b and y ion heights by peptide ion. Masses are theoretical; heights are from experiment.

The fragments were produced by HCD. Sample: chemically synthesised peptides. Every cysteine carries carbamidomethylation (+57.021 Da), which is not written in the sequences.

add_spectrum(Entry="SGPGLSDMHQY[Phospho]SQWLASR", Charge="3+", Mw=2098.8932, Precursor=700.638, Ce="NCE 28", ms2=[(145.0608,7,"b2"),(175.1190,7,"y1"),(242.1135,2,"b3"),(262.1510,8,"y2"),(299.1350,13,"b4"),(333.1881,17,"y3"),(412.2191,12,"b5"),(446.2722,20,"y4"),(609.7688,5,"y9++"),(632.3515,22,"y5"),(678.2983,22,"y10++"),(743.8185,27,"y11++"),(760.4100,8,"y6"),(801.3320,13,"y12++"),(844.8480,100,"y13++"),(847.4421,12,"y7"),(901.3900,37,"y14++"),(929.9008,77,"y15++"),(978.4271,22,"y16++"),(1006.9379,2,"y17++"),(1090.4717,13,"y8"),(1218.5303,8,"y9")])

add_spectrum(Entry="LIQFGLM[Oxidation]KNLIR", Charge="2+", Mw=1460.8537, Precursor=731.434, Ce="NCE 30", ms2=[(175.1190,29,"y1"),(227.1754,35,"b2"),(288.2030,6,"y2"),(355.2340,59,"b3"),(480.7866,6,"y8++"),(502.3024,6,"b4"),(515.3300,12,"y4"),(554.3208,35,"y9++"),(559.3239,12,"b5"),(618.3501,100,"y10++"),(643.4250,18,"y5"),(674.8921,35,"y11++"),(790.4604,18,"y6"),(903.5444,12,"y7"),(960.5659,65,"y8"),(1107.6343,71,"y9"),(1235.6929,41,"y10")])

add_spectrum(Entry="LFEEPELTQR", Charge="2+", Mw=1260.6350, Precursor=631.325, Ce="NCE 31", ms2=[(175.1190,4,"y1"),(261.1598,33,"b2"),(303.1775,3,"y2"),(372.2060,18,"y6++"),(390.2024,12,"b3"),(404.2252,7,"y3"),(517.3093,10,"y4"),(519.2449,4,"b4"),(574.7828,1,"y9++"),(646.3519,5,"y5"),(743.4046,100,"y6"),(872.4472,26,"y7"),(1001.4898,55,"y8"),(1148.5582,7,"y9")])

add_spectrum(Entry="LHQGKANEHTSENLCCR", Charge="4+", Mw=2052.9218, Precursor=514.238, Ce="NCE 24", ms2=[(248.0938,10,"y3++"),(251.1503,19,"b2"),(304.6358,14,"y4++"),(335.1496,19,"y2"),(361.6573,5,"y5++"),(372.8564,5,"b10+++"),(401.8670,5,"b11+++"),(444.8812,24,"b12+++"),(482.8955,52,"b13+++"),(495.1802,100,"y3"),(508.2570,33,"b9++"),(520.5902,14,"b14+++"),(601.9335,19,"y15+++"),(608.2643,19,"y4"),(647.6199,10,"y16+++"),(666.8182,19,"b12++"),(722.3073,14,"y5"),(723.8397,95,"b13++"),(780.3817,14,"b14++"),(851.3499,5,"y6")])

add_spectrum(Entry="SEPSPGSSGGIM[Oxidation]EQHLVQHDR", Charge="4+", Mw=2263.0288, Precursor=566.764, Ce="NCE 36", ms2=[(175.1190,64,"y1"),(217.0819,65,"b2"),(290.1459,17,"y2"),(427.2048,28,"y3"),(436.8753,6,"y10+++"),(452.7410,19,"y7++"),(474.5700,7,"y11+++"),(555.2634,76,"y4"),(581.2916,24,"y9++"),(621.9637,51,"y17+++"),(654.3318,65,"y5"),(654.8093,100,"y10++"),(739.8621,20,"y12++"),(767.4158,60,"y6"),(768.3728,47,"y13++"),(811.8888,30,"y14++"),(855.4048,27,"y15++"),(883.9156,53,"y16++"),(904.4748,42,"y7"),(932.4420,11,"y17++"),(1032.5333,8,"y8"),(1161.5759,9,"y9"),(1308.6113,6,"y10")])

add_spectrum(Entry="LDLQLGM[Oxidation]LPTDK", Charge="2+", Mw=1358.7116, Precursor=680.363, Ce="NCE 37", ms2=[(147.1128,6,"y1"),(229.1183,38,"b2"),(262.1397,16,"y2"),(342.2024,13,"b3"),(363.1874,12,"y3"),(460.2402,100,"y4"),(470.2609,7,"b4"),(573.3243,16,"y5"),(583.3450,2,"b5"),(720.3597,4,"y6"),(777.3811,30,"y7"),(890.4652,22,"y8"),(1018.5237,2,"y9"),(1131.6078,1,"y10"),(1246.6348,1,"y11")])

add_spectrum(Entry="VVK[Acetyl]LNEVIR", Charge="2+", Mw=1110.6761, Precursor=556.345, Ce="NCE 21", ms2=[(175.1190,7,"y1"),(199.1441,29,"b2"),(288.2030,9,"y2"),(369.2496,55,"b3"),(387.2714,6,"y3"),(457.2769,100,"y7++"),(482.3337,13,"b4"),(506.8111,31,"y8++"),(516.3140,6,"y4"),(596.3766,3,"b5"),(630.3569,40,"y5"),(725.4192,4,"b6"),(743.4410,65,"y6"),(824.4876,5,"b7"),(913.5466,70,"y7"),(937.5717,3,"b8"),(1012.6149,1,"y8")])

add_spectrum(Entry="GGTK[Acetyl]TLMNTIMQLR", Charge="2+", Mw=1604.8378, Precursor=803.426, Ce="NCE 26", ms2=[(175.1190,23,"y1"),(288.2030,13,"y2"),(416.2616,22,"y3"),(487.2511,14,"b5"),(547.3021,45,"y4"),(600.3351,14,"b6"),(660.3862,18,"y5"),(695.8809,19,"y11++"),(761.4338,25,"y6"),(875.4767,67,"y7"),(1006.5172,100,"y8"),(1119.6013,65,"y9"),(1220.6489,72,"y10")])

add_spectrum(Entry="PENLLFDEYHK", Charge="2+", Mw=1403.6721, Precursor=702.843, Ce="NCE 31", ms2=[(147.1128,17,"y1"),(227.1026,64,"b2"),(284.1717,40,"y2"),(341.1456,100,"b3"),(447.2350,19,"y3"),(454.2296,48,"b4"),(567.3137,15,"b5"),(576.2776,24,"y4"),(589.7957,8,"y9++"),(629.7906,7,"b10++"),(691.3046,29,"y5"),(829.4091,6,"b7"),(838.3730,83,"y6"),(951.4570,79,"y7"),(958.4517,7,"b8"),(1064.5411,23,"y8"),(1121.5150,5,"b9"),(1178.5841,49,"y9"),(1307.6266,15,"y10")])

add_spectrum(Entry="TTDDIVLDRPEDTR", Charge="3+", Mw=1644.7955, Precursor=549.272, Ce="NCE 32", ms2=[(203.1026,18,"b2"),(276.1666,100,"y2"),(318.1296,2,"b3"),(387.1987,14,"y6++"),(391.1936,2,"y3"),(433.1565,6,"b4"),(444.7121,3,"y7++"),(501.2542,11,"y8++"),(550.7884,24,"y9++"),(607.3304,18,"y10++"),(617.2889,4,"y5"),(664.8439,19,"y11++"),(722.3574,55,"y12++"),(772.8812,13,"y13++"),(773.3900,10,"y6")])

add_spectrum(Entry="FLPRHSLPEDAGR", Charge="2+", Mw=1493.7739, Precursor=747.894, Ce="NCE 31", ms2=[(175.1190,20,"y1"),(261.1598,7,"b2"),(303.1775,100,"y3"),(418.2045,16,"y4"),(491.2411,6,"y9++"),(514.3137,9,"b4"),(596.8091,7,"b10++"),(617.8180,17,"y11++"),(644.2998,15,"y6"),(738.4045,3,"b6"),(757.3839,5,"y7"),(844.4159,12,"y8"),(851.4886,11,"b7"),(981.4749,22,"y9"),(1077.5840,6,"b9"),(1192.6110,67,"b10")])

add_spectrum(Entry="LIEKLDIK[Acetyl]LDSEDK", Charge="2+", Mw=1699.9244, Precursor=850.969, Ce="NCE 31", ms2=[(147.1128,31,"y1"),(227.1754,55,"b2"),(262.1397,41,"y2"),(356.2180,23,"b3"),(478.2144,62,"y4"),(484.3130,13,"b4"),(593.2413,45,"y5"),(597.3970,28,"b5"),(673.3641,52,"y11++"),(706.3254,49,"y6"),(712.4240,32,"b6"),(737.8854,41,"y12++"),(794.4274,18,"y13++"),(825.5081,17,"b7"),(876.4309,63,"y7"),(989.5150,43,"y8"),(995.6136,15,"b8"),(1104.5419,91,"y9"),(1217.6260,100,"y10"),(1223.7246,5,"b10"),(1345.7209,26,"y11"),(1439.7992,5,"b12"),(1474.7635,46,"y12")])

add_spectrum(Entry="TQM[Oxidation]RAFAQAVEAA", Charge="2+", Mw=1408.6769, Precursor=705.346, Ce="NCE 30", ms2=[(161.0921,9,"y2"),(230.1135,4,"b2"),(290.1347,7,"y3"),(376.1814,2,"b6++"),(389.2031,2,"y4"),(411.7000,4,"b7++"),(475.7293,43,"b8++"),(511.2478,100,"b9++"),(533.2501,2,"b4"),(560.7820,18,"b10++"),(588.2988,1,"y6"),(604.2872,5,"b5"),(625.3033,9,"b11++"),(660.8219,4,"b12++"),(751.3556,9,"b6"),(822.3927,14,"b7"),(950.4512,17,"b8"),(1021.4884,27,"b9"),(1120.5568,19,"b10"),(1180.5779,1,"y11"),(1249.5994,4,"b11")])

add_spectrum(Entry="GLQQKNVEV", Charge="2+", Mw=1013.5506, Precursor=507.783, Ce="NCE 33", ms2=[(118.0863,100,"y1"),(171.1128,69,"b2"),(247.1288,15,"y2"),(299.1714,25,"b3"),(427.2299,19,"b4"),(555.3250,31,"b5"),(588.3351,29,"y5"),(669.3679,78,"b6"),(716.3937,15,"y6"),(768.4363,76,"b7"),(897.4789,28,"b8")])